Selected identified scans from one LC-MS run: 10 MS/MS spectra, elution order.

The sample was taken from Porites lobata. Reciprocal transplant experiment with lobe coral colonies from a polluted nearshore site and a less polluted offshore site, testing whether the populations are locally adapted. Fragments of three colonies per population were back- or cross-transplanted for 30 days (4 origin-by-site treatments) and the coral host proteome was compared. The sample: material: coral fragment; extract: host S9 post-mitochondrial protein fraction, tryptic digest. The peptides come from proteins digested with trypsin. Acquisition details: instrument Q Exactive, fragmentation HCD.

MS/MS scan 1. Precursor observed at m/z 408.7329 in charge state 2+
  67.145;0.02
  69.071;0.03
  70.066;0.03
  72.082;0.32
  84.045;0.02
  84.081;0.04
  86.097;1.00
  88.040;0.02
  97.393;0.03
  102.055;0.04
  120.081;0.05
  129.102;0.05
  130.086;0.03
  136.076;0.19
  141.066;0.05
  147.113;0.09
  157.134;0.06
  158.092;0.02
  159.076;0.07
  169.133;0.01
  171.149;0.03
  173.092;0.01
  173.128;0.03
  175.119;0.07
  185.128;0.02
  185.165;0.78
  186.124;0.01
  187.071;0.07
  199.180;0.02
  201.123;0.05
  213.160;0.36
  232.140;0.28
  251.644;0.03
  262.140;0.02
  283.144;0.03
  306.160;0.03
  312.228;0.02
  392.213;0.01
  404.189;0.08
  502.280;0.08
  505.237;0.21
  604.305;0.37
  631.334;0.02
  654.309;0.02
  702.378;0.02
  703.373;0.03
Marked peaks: 175.119 -> y1, 232.140 -> y2, 404.189 -> y4, 505.237 -> y5, 604.305 -> y6, 703.373 -> y7, 213.160 -> b2, 312.228 -> b3, 158.092 -> y1-NH3, 185.165 -> a2, 141.066 -> internal-TG-H2O, 159.076 -> internal-TG, 173.128 -> internal-VT-CO, 201.123 -> internal-VT, 72.082 -> immonium V, 86.097 -> immonium L/I, 88.040 -> immonium D
Candidates, best first: {"IVVTGDGR": "99%"}

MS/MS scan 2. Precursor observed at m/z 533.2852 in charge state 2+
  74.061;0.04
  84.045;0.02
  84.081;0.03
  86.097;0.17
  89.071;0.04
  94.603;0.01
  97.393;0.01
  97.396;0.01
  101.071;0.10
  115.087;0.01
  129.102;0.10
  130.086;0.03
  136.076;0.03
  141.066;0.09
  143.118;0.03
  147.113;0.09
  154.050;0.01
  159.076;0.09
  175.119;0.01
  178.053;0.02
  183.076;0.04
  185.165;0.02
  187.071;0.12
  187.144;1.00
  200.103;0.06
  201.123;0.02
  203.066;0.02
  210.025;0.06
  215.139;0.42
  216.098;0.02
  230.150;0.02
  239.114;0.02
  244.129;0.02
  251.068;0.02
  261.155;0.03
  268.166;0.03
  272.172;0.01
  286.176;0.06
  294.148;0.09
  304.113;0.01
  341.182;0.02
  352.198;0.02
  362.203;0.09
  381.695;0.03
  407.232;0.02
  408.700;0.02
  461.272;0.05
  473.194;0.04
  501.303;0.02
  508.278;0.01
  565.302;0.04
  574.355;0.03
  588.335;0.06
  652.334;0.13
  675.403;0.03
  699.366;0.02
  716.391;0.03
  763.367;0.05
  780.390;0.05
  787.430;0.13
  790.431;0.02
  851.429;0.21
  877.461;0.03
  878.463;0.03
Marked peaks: 147.113 -> y1, 294.148 -> y2, 407.232 -> y3, 508.278 -> y4, 565.302 -> y5, 652.334 -> y6, 780.390 -> y7, 851.429 -> y8, 215.139 -> b2, 286.176 -> b3, 129.102 -> y1-H2O, 130.086 -> y1-NH3, 230.150 -> y2-CH4SO, 501.303 -> y5-CH4SO, 588.335 -> y6-CH4SO, 716.391 -> y7-CH4SO, 763.367 -> y7-NH3, 381.695 -> y7-H2O++, 787.430 -> y8-CH4SO, 268.166 -> b3-H2O, 74.061 -> a1, 187.144 -> a2, 141.066 -> internal-GT-H2O, 159.076 -> internal-GT, 200.103 -> internal-AQ, 216.098 -> internal-QS, 84.045 -> immonium Q-NH3, 84.081 -> immonium K-NH3, 86.097 -> immonium L/I, 101.071 -> immonium Q
Candidates, best first: {"TLAQSGTIM[Oxidation]K": "99%"}

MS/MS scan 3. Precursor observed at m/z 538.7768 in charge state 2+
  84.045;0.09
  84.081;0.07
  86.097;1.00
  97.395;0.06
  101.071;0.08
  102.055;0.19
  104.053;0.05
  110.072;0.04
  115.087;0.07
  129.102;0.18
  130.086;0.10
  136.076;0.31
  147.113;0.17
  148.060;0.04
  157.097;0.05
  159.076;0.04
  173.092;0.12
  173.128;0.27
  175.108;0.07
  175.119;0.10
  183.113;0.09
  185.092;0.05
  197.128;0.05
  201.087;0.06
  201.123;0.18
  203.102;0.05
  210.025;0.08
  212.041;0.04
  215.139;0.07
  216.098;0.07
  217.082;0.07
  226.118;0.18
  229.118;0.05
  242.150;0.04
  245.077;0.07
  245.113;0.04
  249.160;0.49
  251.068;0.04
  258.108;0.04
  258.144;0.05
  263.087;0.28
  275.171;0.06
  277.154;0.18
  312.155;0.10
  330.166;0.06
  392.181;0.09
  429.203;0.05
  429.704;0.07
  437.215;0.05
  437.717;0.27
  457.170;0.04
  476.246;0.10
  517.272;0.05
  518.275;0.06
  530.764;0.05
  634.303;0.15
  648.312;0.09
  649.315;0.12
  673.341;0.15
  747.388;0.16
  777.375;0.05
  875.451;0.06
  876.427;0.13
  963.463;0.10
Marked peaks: 147.113 -> y1, 275.171 -> y2, 634.303 -> y5, 747.388 -> y6, 876.427 -> y7, 963.463 -> y8, 201.123 -> b2, 330.166 -> b3, 673.341 -> b6, 129.102 -> y1-H2O, 130.086 -> y1-NH3, 258.144 -> y2-NH3, 183.113 -> b2-H2O, 312.155 -> b3-H2O, 173.128 -> a2, 84.045 -> immonium E-H2O, 84.081 -> immonium K-NH3, 86.097 -> immonium L/I, 101.071 -> immonium Q, 102.055 -> immonium E
Candidates, best first: {"LSELTEEQK": "99%"}

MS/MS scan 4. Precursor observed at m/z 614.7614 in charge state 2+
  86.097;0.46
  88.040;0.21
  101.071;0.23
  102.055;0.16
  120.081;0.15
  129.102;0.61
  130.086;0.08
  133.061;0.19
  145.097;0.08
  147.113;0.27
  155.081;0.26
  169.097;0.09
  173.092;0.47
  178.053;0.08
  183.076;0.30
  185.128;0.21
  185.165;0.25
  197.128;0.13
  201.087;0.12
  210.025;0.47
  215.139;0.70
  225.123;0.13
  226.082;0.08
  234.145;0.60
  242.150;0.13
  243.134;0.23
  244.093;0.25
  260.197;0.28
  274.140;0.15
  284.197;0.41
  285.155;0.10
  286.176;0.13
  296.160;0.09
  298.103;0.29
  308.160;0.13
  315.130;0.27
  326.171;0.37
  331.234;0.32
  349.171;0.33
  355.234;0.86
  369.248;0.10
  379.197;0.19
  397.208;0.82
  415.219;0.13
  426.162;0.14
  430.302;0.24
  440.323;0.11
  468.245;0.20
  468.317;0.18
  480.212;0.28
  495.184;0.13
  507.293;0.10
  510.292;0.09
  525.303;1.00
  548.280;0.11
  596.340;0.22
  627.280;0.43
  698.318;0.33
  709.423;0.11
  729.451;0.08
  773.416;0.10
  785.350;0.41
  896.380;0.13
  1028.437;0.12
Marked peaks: 147.113 -> y1, 234.145 -> y2, 349.171 -> y3, 480.212 -> y4, 627.280 -> y5, 698.318 -> y6, 785.350 -> y7, 1028.437 -> y9, 201.087 -> b2, 129.102 -> y1-H2O, 130.086 -> y1-NH3, 896.380 -> y8-NH3, 183.076 -> b2-H2O, 298.103 -> b3-H2O, 426.162 -> b4-H2O, 102.055 -> a1, 173.092 -> a2, 315.130 -> internal-ADQ, 88.040 -> immonium D, 101.071 -> immonium Q, 120.081 -> immonium F
Candidates, best first: {"EADQSAFMDSK": "99%"}

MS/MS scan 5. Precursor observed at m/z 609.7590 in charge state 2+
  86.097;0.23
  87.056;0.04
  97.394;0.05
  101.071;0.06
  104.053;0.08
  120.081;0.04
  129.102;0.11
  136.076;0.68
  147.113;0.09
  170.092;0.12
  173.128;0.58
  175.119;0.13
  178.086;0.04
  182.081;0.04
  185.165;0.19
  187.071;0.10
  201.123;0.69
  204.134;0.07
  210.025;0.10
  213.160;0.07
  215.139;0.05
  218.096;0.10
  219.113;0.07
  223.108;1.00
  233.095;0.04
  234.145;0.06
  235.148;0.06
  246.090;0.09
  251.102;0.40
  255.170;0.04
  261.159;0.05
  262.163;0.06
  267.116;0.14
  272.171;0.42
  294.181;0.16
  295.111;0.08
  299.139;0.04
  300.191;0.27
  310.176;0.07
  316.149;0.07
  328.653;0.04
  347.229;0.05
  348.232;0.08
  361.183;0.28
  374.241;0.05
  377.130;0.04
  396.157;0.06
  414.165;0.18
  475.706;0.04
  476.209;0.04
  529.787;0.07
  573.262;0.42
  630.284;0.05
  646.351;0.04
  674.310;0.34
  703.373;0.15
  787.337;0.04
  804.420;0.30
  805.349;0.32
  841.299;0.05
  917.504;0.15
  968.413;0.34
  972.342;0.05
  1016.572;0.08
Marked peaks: 175.119 -> y1, 361.183 -> y3, 476.209 -> y4, 573.262 -> y5, 674.310 -> y6, 805.349 -> y7, 968.413 -> y8, 251.102 -> b2, 414.165 -> b3, 328.653 -> y6-H2O++, 787.337 -> y7-H2O, 475.706 -> y8-H2O++, 396.157 -> b3-H2O, 223.108 -> a2, 187.071 -> internal-GE, 233.095 -> internal-MT, 267.116 -> internal-YM-CO, 295.111 -> internal-YM, 104.053 -> immonium M, 136.076 -> immonium Y
Candidates, best first: {"SYYMTPDGER": "99%"}

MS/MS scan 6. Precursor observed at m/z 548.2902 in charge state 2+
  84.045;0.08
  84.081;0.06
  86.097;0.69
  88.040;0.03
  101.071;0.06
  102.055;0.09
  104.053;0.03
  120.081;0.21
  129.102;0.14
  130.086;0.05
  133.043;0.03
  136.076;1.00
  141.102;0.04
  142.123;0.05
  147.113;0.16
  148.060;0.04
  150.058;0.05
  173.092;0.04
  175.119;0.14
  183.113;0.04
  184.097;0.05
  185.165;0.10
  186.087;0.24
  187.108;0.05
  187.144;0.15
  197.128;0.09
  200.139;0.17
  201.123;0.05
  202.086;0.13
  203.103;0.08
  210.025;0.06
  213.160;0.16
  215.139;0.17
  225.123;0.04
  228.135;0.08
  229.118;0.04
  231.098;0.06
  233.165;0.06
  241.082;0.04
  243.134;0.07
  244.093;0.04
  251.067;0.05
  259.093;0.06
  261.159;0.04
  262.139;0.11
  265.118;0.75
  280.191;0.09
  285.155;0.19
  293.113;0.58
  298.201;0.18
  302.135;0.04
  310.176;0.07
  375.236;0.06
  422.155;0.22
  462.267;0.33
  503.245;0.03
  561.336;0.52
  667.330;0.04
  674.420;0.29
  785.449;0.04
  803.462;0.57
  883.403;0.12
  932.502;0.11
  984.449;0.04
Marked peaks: 175.119 -> y1, 375.236 -> y3, 462.267 -> y4, 561.336 -> y5, 674.420 -> y6, 803.462 -> y7, 932.502 -> y8, 293.113 -> b2, 422.155 -> b3, 785.449 -> y7-H2O, 265.118 -> a2, 183.113 -> internal-TV-H2O, 185.165 -> internal-IV-CO, 187.108 -> internal-VS, 201.123 -> internal-TV, 213.160 -> internal-IV, 215.139 -> internal-EI-CO, 225.123 -> internal-EI-H2O, 231.098 -> internal-EE-CO, 241.082 -> internal-EE-H2O, 243.134 -> internal-EI, 259.093 -> internal-EE, 84.045 -> immonium E-H2O, 86.097 -> immonium L/I, 102.055 -> immonium E, 136.076 -> immonium Y
Candidates, best first: {"YEEIVSTVR": "99%"}

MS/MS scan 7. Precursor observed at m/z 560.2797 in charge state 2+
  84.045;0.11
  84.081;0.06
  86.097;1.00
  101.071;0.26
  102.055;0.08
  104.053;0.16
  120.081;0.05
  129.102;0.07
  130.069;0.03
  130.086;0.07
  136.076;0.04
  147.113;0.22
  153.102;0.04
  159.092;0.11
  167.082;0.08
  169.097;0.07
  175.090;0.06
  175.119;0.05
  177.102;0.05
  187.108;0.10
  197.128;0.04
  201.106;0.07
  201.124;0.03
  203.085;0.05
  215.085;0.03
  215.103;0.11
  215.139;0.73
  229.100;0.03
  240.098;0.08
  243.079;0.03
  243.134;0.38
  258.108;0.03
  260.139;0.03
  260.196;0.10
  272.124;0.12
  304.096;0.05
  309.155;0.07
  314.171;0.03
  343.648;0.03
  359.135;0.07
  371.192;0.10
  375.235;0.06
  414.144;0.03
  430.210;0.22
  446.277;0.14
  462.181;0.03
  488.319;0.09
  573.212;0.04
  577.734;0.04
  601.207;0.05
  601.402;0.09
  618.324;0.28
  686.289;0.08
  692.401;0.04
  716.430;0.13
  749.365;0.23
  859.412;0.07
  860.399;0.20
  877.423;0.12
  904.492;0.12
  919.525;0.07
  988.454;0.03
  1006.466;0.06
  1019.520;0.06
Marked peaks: 147.113 -> y1, 260.196 -> y2, 446.277 -> y3, 618.324 -> y5, 749.365 -> y6, 877.423 -> y7, 1006.466 -> y8, 243.134 -> b2, 371.192 -> b3, 129.102 -> y1-H2O, 130.086 -> y1-NH3, 859.412 -> y7-H2O, 860.399 -> y7-NH3, 430.210 -> y7-H2O++, 988.454 -> y8-H2O, 215.139 -> a2, 240.098 -> internal-EQ-H2O, 258.108 -> internal-EQ, 304.096 -> internal-MGD, 359.135 -> internal-GDW, 84.045 -> immonium E-H2O, 84.081 -> immonium K-NH3, 86.097 -> immonium L/I, 101.071 -> immonium Q, 102.055 -> immonium E, 104.053 -> immonium M, 159.092 -> immonium W
Candidates, best first: {"LEQMGDWLK": "99%"}
Probably co-isolated: VDGMDILTVR (2+, m/z 559.80): 175.119 -> y1, 215.103 -> b2, 272.124 -> b3, 375.235 -> y3, 488.319 -> y4, 601.402 -> y5, 716.430 -> y6, 904.492 -> y8, 1019.520 -> y9

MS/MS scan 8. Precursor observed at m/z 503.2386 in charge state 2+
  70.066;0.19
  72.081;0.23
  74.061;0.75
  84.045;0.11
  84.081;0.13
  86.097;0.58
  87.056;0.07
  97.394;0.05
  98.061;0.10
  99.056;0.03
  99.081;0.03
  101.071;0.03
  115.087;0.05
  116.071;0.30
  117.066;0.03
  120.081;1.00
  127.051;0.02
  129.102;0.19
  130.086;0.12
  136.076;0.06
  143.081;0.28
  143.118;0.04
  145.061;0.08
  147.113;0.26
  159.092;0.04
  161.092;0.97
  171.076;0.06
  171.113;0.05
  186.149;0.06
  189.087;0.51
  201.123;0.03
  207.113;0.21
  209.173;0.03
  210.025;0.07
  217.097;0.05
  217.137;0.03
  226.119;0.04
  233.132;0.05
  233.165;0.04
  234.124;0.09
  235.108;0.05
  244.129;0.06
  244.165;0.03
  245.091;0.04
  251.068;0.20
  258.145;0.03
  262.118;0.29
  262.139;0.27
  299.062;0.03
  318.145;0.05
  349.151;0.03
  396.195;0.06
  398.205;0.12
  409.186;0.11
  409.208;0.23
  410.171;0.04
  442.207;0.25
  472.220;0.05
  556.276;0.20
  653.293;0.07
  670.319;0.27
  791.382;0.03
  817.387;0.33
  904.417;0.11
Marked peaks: 147.113 -> y1, 262.139 -> y2, 409.208 -> y3, 556.276 -> y4, 670.319 -> y5, 817.387 -> y6, 904.417 -> y7, 189.087 -> b2, 129.102 -> y1-H2O, 130.086 -> y1-NH3, 244.129 -> y2-H2O, 653.293 -> y5-NH3, 171.076 -> b2-H2O, 318.145 -> b3-H2O, 74.061 -> a1, 161.092 -> a2, 207.113 -> internal-SF-CO, 217.097 -> internal-SF-H2O, 234.124 -> internal-FN-CO, 235.108 -> internal-SF, 262.118 -> internal-FN, 349.151 -> internal-SFN, 409.186 -> internal-FNF, 410.171 -> internal-FFD, 84.081 -> immonium K-NH3, 87.056 -> immonium N, 120.081 -> immonium F
Candidates, best first: {"TSFNFFDK": "99%"}

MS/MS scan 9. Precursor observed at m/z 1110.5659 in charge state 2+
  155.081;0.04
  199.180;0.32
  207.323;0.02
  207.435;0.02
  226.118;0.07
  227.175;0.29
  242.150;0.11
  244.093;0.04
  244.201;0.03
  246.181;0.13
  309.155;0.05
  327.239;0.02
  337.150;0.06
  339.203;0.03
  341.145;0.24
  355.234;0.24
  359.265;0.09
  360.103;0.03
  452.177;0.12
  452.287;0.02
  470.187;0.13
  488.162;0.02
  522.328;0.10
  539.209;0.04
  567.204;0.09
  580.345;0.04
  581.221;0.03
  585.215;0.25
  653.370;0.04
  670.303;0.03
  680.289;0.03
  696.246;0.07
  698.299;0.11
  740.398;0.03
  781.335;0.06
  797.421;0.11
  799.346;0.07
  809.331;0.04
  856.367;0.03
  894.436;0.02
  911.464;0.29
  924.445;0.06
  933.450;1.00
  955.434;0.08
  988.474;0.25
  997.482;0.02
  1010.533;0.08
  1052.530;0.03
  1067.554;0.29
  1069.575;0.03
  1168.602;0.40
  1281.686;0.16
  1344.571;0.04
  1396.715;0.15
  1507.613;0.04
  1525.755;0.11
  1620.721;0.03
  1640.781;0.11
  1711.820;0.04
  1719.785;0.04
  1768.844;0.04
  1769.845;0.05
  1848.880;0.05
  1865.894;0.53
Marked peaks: 246.181 -> y2, 359.265 -> y3, 522.328 -> y4, 653.370 -> y5, 740.398 -> y6, 797.421 -> y7, 911.464 -> y8, 1010.533 -> y9, 1067.554 -> y10, 1168.602 -> y11, 1281.686 -> y12, 1396.715 -> y13, 1525.755 -> y14, 1640.781 -> y15, 1711.820 -> y16, 1768.844 -> y17, 1865.894 -> y18, 933.450 -> y18++, 997.482 -> y19++, 227.175 -> b2, 355.234 -> b3, 452.287 -> b4, 580.345 -> b6, 1052.530 -> b10, 894.436 -> y8-NH3, 1848.880 -> y18-NH3, 924.445 -> y18-H2O++, 988.474 -> y19-H2O++, 199.180 -> a2, 327.239 -> a3, 155.081 -> internal-PG, 226.118 -> internal-QP, 242.150 -> internal-LQ, 244.093 -> internal-GAD, 339.203 -> internal-LQP, 341.145 -> internal-PGAD, 360.103 -> internal-DED, 470.187 -> internal-PGADE, 585.215 -> internal-PGADED, 1769.845 -> y17 isotope
Candidates, best first: {"ILQPGADEDITGVNGSMYLVK": "99%"}

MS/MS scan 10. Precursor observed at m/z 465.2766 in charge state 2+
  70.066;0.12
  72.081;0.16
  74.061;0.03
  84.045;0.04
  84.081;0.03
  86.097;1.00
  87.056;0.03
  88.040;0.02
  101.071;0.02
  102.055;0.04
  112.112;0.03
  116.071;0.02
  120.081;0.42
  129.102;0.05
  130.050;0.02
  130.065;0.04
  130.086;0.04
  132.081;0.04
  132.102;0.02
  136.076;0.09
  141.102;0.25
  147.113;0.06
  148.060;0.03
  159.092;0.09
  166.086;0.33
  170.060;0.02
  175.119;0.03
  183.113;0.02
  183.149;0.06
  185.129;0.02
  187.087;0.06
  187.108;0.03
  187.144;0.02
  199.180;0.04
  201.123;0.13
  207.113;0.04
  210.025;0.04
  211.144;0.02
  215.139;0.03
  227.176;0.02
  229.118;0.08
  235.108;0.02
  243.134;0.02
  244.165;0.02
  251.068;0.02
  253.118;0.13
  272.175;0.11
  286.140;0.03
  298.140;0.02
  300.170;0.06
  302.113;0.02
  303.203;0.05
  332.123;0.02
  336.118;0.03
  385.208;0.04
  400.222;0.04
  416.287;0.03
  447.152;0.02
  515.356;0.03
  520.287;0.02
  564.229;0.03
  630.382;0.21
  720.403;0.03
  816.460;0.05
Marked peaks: 147.113 -> y1, 303.203 -> y3, 416.287 -> y4, 515.356 -> y5, 630.382 -> y6, 816.460 -> y7, 300.170 -> b2, 129.102 -> y1-H2O, 130.086 -> y1-NH3, 400.222 -> y7-NH3++, 272.175 -> a2, 302.113 -> internal-WD, 385.208 -> internal-DVLG, 72.081 -> immonium V, 84.081 -> immonium K-NH3, 86.097 -> immonium L/I, 88.040 -> immonium D, 159.092 -> immonium W
Candidates, best first: {"LWDVLGVK": "99%"}